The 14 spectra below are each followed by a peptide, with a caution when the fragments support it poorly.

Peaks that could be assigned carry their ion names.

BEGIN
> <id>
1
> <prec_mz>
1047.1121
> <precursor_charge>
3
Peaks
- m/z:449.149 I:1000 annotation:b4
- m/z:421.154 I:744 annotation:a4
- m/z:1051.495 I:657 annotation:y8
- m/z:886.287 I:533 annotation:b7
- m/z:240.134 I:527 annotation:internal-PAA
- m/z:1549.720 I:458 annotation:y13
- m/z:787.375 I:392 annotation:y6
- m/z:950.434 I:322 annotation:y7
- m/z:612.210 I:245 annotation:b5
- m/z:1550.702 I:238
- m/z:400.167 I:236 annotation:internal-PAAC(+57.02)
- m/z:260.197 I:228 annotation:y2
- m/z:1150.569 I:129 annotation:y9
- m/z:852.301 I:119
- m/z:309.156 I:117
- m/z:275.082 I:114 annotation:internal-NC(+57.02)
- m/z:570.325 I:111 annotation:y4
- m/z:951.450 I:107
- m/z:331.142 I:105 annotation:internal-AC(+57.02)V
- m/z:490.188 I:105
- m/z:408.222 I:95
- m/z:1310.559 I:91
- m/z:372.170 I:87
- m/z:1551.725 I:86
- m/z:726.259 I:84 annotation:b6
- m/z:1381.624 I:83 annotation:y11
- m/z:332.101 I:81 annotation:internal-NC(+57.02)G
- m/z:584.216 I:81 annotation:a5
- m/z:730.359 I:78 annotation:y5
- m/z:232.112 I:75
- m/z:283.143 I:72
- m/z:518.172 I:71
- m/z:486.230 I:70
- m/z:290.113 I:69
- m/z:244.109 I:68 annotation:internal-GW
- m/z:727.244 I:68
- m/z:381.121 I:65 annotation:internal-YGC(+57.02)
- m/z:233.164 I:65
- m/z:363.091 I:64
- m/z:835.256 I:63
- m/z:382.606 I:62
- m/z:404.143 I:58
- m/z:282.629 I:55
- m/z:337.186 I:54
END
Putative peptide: C(+39.99)TGFYNC(+57.02)GWFGGSIPAAC(+57.02)VTYGC(+57.02)YFIK
Estimated probability: 0.70
Measured neutral mass: 3138.314 Da

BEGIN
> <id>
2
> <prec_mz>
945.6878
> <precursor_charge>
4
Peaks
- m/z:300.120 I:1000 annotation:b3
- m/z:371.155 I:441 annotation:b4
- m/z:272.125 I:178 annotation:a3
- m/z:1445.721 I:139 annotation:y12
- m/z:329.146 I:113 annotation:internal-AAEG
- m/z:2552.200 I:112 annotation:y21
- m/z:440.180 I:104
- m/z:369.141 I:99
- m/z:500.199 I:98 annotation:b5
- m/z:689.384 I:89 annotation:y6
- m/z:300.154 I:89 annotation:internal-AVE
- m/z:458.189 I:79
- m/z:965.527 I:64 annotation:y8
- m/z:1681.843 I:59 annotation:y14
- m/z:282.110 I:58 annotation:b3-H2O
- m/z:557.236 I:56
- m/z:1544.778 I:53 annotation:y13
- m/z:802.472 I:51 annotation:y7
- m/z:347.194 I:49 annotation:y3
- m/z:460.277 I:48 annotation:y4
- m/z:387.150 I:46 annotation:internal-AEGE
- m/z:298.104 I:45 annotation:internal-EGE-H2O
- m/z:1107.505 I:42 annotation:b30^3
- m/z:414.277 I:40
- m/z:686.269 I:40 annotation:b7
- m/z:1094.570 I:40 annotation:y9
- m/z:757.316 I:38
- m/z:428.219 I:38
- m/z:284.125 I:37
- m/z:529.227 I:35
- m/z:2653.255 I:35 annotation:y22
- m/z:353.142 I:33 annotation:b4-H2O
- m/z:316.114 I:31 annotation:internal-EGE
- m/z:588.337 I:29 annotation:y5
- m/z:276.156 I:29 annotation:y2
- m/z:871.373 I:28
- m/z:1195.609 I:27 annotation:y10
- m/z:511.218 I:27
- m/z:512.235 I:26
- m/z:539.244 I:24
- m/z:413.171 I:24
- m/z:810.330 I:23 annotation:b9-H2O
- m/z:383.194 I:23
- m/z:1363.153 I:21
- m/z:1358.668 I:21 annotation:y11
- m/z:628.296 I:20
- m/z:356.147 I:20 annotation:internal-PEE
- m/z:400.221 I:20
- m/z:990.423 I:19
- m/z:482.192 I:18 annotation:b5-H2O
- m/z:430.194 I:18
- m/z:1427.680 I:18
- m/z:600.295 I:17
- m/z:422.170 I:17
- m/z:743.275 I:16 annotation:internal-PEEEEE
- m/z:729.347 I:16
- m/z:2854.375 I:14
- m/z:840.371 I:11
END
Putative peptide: (+27.99)-EAAAEGEAAVEATPEEEEEKHVSYTEYLTQLAEK
Estimated probability: 0.90
Measured neutral mass: 3778.722 Da
Residues whose order the peaks leave open: E1-A3, G6-E7, A8-A12, P14-K20, E33-K34

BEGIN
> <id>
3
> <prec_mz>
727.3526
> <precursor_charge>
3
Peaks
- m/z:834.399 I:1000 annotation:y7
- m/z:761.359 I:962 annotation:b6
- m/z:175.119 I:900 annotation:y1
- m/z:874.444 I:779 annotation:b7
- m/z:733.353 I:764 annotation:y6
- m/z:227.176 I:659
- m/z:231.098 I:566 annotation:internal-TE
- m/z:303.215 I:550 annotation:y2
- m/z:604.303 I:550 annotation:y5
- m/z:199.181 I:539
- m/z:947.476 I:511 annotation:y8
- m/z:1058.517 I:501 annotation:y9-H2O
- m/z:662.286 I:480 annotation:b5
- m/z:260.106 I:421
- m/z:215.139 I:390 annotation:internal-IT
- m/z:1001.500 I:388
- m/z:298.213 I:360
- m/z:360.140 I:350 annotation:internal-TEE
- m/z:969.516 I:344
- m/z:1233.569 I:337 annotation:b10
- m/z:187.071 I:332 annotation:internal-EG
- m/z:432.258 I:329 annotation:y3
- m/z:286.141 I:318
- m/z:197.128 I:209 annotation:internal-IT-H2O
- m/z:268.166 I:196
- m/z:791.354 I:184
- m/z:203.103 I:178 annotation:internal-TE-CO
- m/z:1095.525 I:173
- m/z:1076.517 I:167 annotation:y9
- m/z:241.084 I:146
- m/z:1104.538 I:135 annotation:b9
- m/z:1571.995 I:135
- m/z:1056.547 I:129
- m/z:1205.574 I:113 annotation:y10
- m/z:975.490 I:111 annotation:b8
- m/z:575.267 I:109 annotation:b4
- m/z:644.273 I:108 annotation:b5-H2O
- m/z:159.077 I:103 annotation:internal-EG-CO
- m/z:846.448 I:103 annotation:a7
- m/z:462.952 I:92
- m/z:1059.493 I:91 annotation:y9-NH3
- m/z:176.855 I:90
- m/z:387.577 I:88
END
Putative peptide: (+27.99)-RFENSVITEEITEGDEKR
Estimated probability: 0.65
Runners-up: RFENS(+27.99)VITEEITEGDEKR [0.10]
Measured neutral mass: 2179.036 Da

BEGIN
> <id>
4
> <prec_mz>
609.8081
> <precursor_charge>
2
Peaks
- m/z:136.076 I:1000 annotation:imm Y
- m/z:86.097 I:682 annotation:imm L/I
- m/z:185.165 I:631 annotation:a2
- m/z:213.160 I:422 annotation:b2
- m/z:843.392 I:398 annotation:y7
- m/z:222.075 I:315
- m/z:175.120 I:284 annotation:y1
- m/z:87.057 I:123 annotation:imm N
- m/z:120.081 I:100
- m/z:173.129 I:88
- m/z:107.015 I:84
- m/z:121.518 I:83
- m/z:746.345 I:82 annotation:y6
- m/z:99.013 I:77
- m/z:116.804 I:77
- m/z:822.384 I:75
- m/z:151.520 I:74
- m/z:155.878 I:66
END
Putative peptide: VLYPNDNLDR
Estimated probability: 0.85
Measured neutral mass: 1217.602 Da
Residues whose order the peaks leave open: V1-L2, N5-D9

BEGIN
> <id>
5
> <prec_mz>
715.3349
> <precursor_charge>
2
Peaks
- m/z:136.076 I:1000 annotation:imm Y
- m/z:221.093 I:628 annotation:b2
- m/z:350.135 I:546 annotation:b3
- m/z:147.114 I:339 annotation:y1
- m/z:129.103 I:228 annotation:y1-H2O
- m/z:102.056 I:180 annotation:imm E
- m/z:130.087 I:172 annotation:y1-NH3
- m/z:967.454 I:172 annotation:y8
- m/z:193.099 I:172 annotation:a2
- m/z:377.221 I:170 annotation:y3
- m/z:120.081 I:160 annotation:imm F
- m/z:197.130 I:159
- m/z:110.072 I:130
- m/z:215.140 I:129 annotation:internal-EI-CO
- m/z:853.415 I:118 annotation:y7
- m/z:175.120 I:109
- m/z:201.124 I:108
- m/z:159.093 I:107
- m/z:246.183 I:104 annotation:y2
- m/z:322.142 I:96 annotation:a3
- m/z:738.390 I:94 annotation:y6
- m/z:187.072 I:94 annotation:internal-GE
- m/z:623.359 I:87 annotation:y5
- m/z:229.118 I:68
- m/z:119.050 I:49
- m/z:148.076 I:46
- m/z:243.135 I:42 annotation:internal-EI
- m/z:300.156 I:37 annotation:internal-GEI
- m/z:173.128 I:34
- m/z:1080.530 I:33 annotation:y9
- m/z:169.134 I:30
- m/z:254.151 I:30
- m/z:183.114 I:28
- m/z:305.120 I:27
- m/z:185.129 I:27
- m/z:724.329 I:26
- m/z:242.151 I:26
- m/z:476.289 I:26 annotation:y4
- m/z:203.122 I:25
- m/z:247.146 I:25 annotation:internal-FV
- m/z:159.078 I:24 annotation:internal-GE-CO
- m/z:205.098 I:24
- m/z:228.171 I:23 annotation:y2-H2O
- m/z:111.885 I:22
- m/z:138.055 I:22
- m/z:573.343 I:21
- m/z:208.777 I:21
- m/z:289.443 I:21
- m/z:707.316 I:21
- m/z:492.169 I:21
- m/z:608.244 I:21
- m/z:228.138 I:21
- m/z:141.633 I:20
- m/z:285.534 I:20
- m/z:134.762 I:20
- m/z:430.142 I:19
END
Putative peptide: YGEINN(+0.98)DFVMVK
Estimated probability: 0.98
Measured neutral mass: 1428.655 Da
Residues whose order the peaks leave open: Y1-G2

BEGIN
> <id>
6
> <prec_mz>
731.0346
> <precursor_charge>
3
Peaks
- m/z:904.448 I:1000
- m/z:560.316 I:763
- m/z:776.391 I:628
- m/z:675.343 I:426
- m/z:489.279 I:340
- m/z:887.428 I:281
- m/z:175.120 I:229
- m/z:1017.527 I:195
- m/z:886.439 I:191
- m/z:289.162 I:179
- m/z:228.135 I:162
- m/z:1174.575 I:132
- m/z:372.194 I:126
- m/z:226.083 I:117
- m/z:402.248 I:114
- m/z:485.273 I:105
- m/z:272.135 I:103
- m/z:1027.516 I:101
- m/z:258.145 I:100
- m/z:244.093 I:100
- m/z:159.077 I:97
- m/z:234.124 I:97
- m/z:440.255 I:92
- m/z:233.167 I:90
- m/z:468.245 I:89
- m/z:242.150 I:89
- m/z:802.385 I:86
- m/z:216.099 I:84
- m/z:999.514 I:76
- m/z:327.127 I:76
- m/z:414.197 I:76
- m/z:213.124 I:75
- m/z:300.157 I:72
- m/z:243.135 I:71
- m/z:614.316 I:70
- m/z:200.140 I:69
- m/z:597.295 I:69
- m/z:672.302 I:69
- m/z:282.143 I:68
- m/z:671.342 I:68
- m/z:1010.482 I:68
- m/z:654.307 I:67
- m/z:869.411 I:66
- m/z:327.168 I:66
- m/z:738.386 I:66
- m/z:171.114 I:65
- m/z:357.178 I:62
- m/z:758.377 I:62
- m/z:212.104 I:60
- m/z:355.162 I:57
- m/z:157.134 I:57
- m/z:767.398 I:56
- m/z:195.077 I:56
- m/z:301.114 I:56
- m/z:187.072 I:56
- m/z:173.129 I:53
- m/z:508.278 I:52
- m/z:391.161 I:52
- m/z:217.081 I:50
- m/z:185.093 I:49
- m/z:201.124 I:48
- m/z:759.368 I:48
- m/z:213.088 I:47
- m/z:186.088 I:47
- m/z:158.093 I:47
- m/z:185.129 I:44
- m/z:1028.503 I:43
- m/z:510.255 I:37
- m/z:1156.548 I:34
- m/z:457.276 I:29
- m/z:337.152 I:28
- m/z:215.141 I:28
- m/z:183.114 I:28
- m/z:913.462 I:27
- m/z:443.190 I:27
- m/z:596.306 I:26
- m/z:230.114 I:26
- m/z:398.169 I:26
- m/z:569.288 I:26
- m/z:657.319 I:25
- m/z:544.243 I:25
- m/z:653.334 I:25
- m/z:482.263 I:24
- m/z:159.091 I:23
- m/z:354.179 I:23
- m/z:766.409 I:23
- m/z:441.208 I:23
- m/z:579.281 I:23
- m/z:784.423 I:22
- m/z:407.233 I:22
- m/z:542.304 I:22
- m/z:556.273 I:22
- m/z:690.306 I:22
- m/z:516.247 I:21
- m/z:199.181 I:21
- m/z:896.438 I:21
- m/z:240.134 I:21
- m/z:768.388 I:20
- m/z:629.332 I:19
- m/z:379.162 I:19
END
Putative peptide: none found
Measured neutral mass: 2190.082 Da

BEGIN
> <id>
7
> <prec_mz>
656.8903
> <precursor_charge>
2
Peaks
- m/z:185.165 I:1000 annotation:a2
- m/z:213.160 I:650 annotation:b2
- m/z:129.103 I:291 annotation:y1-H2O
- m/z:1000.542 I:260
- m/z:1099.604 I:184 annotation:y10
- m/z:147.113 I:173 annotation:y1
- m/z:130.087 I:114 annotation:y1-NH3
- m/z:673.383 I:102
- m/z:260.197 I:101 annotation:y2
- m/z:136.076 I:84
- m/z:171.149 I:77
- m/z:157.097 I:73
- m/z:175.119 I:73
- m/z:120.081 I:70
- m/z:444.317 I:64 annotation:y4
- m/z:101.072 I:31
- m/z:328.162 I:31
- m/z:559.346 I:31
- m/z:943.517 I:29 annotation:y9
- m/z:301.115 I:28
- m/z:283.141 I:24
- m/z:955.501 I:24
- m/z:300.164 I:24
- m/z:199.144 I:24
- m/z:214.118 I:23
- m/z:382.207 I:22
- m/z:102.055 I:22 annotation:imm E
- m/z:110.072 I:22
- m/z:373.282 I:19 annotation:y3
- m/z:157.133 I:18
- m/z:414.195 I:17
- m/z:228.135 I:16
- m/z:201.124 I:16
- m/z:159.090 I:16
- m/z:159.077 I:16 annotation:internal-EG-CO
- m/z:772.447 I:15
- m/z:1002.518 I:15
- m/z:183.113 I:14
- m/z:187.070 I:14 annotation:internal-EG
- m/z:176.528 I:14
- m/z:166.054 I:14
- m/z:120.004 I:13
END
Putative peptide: VIRSEPEGALLK picked at isotope +1
Estimated probability: 0.90
Measured neutral mass: 1311.766 Da (M+1 peak)
Residues whose order the peaks leave open: V1-I2, S4-G8

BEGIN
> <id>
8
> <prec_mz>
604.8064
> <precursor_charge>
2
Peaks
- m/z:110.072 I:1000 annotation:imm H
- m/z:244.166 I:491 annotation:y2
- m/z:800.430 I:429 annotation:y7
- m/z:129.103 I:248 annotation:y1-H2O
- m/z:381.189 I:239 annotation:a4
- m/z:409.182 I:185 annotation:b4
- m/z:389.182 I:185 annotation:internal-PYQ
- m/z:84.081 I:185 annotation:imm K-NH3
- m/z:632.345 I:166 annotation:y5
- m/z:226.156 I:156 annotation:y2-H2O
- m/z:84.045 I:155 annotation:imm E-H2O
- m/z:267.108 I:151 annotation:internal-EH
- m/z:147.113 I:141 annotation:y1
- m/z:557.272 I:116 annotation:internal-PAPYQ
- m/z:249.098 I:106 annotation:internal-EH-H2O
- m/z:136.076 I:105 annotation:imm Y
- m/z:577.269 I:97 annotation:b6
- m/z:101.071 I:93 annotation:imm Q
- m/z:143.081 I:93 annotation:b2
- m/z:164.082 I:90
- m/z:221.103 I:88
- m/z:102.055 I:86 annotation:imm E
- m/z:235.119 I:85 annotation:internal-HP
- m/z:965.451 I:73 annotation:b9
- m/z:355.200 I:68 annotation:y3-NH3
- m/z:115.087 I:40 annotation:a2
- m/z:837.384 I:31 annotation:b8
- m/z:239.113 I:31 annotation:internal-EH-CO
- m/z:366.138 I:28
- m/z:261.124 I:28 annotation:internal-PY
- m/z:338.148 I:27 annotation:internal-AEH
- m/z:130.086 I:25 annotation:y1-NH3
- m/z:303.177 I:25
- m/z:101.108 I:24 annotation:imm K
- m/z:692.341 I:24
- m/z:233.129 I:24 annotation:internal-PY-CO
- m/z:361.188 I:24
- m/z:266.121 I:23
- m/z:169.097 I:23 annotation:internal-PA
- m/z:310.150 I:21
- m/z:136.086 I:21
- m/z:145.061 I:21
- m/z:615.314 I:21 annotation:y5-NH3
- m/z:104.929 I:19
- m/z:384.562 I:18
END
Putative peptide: AAEHPAPYQPK
Estimated probability: 0.99
Measured neutral mass: 1207.598 Da
Residues whose order the peaks leave open: E3-H4, P5-A6, P7-Y8

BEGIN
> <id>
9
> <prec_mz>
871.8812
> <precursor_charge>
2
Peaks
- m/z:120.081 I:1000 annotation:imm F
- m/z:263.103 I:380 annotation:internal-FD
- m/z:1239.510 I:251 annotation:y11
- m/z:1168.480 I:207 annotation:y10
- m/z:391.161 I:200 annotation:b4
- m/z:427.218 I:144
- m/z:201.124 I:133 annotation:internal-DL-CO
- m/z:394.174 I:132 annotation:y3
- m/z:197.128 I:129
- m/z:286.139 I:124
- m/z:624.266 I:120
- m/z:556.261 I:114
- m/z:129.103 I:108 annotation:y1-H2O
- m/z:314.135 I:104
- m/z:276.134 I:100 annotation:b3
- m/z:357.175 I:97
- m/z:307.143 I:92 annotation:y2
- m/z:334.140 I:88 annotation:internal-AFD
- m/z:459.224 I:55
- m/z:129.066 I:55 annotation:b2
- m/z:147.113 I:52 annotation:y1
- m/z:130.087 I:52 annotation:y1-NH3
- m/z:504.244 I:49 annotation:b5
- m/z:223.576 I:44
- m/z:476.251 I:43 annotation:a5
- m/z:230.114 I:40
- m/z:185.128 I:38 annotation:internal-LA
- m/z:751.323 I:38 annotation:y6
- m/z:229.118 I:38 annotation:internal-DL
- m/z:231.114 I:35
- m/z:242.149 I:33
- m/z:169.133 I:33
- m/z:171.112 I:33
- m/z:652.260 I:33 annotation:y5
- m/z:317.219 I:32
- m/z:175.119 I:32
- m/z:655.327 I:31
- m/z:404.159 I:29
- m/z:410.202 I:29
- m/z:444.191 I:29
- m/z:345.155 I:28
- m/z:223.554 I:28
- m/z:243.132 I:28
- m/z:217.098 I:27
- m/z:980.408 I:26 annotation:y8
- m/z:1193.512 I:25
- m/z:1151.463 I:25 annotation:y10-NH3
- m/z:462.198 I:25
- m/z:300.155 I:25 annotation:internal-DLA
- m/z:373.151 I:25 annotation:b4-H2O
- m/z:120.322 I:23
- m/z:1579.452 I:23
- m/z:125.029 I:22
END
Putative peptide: GAFDLASTNDVT(+27.99)ESC(+57.02)K
Estimated probability: 0.70
Runners-up: GAFDLASTNDVTES(+27.99)C(+57.02)K [0.10]
Measured neutral mass: 1741.748 Da

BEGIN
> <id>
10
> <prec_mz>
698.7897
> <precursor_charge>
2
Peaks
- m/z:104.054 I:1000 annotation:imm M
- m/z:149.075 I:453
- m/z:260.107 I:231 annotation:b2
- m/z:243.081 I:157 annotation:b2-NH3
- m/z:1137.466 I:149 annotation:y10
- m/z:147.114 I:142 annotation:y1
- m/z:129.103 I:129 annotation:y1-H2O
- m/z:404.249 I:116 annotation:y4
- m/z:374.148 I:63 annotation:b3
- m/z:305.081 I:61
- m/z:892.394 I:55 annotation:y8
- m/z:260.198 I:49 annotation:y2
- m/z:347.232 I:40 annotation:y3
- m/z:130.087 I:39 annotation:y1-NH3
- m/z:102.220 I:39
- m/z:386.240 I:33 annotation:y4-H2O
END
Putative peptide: MQNMDDEEGSLK
Estimated probability: 0.99
Measured neutral mass: 1395.565 Da
Residues whose order the peaks leave open: M1-Q2, D5-E8

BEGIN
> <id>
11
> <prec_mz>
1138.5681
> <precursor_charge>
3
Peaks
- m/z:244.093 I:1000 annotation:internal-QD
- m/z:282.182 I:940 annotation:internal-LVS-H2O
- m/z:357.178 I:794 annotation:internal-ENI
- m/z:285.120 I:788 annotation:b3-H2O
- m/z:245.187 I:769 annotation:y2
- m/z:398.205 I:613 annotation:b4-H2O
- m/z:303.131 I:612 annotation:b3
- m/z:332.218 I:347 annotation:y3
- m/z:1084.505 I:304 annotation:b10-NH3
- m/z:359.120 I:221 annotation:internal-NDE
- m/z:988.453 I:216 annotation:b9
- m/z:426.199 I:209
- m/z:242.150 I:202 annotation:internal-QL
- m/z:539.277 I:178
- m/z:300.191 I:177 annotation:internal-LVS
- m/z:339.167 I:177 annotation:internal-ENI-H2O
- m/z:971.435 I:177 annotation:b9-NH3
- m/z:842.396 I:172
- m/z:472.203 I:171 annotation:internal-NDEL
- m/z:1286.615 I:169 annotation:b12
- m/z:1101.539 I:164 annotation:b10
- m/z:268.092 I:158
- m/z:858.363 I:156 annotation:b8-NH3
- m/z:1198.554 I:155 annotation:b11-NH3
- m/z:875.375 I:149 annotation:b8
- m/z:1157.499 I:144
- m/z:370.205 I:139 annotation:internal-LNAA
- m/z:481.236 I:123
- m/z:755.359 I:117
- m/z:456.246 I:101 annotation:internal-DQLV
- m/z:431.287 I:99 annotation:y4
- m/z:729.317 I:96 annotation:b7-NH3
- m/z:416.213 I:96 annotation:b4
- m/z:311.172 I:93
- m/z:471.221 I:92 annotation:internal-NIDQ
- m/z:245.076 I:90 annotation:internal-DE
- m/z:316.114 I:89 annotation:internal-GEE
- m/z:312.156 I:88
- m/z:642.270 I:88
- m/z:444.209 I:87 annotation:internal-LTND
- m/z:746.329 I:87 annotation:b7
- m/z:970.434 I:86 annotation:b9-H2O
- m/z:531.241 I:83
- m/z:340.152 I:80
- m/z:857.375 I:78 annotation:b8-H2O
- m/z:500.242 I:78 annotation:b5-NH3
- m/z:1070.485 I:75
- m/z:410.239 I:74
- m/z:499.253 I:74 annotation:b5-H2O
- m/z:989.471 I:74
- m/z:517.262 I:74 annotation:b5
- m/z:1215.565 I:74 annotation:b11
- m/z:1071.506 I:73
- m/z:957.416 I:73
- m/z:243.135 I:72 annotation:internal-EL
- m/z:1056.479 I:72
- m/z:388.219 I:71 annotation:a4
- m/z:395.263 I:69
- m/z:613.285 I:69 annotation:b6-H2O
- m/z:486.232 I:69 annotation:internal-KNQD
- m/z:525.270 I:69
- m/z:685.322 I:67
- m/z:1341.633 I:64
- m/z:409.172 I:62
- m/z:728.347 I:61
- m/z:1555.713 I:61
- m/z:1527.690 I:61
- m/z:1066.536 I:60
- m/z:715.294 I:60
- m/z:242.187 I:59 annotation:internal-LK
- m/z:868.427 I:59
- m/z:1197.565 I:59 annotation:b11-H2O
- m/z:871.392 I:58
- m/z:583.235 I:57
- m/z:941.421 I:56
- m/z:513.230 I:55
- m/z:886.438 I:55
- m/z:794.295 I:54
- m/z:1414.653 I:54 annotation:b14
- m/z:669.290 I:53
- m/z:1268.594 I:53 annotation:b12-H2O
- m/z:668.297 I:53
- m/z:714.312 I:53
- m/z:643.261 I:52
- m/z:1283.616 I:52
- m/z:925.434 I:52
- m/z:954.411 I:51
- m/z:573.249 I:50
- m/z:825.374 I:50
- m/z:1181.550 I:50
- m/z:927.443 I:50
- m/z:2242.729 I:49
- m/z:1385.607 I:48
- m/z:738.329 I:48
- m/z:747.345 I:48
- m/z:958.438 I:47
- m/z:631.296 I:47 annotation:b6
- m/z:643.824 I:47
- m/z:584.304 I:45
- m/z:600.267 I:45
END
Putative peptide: SQSLTNDELLNAAGEELKNQDENIDQLVSIL
Estimated probability: 0.90
Measured neutral mass: 3412.682 Da
Residues whose order the peaks leave open: S1-S3, A13-G14, E15-L27

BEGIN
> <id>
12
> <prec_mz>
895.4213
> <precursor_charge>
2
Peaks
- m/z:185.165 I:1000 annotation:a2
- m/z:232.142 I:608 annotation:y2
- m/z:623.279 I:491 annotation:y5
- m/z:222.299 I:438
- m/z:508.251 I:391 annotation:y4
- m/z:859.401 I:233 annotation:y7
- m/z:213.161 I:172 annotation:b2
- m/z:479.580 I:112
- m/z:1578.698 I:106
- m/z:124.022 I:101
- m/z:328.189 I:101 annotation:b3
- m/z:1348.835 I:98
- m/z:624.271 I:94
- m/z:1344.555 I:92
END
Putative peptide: VIDTGTNTEHVDFEGR
Estimated probability: 0.90
Measured neutral mass: 1788.828 Da
Residues whose order the peaks leave open: V1-I2, T4-E9, H10-V11, F13-E14, G15-R16

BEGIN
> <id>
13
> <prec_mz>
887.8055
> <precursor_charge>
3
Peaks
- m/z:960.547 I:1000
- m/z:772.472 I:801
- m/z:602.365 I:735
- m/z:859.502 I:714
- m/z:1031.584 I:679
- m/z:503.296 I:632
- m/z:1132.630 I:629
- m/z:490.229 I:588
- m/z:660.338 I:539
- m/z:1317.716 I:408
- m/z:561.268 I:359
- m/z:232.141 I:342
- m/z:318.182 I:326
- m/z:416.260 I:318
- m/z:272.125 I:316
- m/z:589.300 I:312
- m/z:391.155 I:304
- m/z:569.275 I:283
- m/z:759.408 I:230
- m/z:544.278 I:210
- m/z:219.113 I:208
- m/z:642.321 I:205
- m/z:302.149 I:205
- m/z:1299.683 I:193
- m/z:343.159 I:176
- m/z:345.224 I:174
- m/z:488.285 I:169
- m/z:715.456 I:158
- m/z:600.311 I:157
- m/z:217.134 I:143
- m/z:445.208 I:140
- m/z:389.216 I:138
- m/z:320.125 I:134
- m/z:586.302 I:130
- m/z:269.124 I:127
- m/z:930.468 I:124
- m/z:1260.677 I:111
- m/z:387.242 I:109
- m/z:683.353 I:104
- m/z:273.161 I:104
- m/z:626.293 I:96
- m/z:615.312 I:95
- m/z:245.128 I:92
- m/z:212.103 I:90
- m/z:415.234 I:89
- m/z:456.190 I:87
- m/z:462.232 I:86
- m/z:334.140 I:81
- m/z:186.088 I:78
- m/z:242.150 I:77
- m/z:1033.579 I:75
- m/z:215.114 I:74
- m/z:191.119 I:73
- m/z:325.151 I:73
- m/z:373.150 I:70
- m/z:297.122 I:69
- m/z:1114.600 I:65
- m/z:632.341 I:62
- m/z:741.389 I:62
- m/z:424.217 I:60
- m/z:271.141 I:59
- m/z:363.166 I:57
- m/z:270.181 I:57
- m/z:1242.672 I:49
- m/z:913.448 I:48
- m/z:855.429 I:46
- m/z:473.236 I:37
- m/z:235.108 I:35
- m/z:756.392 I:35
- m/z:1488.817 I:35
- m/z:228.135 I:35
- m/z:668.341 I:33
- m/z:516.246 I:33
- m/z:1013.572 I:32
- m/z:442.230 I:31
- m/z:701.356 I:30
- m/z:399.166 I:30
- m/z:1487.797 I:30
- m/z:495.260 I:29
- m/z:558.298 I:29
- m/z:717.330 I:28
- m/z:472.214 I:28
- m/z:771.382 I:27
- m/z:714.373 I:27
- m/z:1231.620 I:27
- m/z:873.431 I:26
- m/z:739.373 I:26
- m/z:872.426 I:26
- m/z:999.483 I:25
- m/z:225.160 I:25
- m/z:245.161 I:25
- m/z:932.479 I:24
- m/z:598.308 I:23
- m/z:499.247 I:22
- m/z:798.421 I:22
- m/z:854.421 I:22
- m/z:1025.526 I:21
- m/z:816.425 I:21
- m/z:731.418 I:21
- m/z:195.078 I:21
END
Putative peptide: unknown
Measured neutral mass: 2660.395 Da

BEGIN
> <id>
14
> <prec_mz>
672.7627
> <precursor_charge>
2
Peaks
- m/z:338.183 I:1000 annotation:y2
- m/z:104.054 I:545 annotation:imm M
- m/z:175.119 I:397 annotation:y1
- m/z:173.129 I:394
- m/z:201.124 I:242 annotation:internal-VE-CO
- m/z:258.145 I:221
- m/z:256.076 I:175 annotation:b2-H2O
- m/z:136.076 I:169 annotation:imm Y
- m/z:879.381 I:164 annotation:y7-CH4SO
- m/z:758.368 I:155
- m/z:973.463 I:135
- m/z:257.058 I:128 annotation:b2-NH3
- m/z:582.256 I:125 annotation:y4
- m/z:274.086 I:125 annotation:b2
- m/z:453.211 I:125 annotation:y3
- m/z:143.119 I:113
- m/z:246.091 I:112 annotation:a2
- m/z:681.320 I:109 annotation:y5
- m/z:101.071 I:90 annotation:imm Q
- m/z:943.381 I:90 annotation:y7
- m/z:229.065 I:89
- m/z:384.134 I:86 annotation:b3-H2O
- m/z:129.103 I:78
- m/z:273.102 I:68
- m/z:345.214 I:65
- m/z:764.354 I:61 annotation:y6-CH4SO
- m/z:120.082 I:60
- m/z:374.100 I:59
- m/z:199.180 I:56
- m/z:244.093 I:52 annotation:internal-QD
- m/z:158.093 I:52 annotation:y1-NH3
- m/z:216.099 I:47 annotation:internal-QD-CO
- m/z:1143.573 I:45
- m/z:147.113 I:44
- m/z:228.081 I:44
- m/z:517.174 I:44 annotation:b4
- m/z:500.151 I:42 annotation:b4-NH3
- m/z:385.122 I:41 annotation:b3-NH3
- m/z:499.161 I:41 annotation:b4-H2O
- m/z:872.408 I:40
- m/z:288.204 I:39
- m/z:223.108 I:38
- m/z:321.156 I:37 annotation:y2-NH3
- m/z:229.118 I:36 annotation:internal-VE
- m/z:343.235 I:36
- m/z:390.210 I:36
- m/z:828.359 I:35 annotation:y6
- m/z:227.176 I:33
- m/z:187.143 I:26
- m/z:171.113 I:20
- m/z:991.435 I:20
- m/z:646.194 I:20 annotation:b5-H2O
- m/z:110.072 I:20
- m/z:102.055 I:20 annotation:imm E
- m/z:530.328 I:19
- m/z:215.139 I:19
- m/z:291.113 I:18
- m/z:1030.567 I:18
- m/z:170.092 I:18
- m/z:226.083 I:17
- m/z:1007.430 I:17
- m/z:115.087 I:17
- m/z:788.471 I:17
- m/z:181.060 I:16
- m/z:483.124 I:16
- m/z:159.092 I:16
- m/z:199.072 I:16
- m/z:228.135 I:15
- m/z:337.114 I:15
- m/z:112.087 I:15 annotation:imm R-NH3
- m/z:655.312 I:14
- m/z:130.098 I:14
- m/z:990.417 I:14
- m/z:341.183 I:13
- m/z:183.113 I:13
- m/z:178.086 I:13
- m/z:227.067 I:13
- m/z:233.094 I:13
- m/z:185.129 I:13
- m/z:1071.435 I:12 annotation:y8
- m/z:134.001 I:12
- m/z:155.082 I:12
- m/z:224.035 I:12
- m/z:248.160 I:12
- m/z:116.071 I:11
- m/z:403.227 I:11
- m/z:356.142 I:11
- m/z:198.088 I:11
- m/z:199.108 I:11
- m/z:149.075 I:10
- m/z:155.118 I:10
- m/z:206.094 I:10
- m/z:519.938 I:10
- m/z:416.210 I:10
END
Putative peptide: (+27.99)-NMQDM(+15.99)VEDYR
Estimated probability: 0.30
Measured neutral mass: 1343.511 Da

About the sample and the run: Sample source (organism): Sordaria macrospora. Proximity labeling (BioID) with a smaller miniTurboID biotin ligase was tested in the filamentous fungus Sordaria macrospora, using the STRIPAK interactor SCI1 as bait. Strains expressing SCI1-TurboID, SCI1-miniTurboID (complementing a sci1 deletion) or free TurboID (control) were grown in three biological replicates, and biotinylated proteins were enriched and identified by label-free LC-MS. Cleavage enzyme: trypsin. Instrument: Q Exactive HF. Note that fragments of known charge are reported as if singly charged.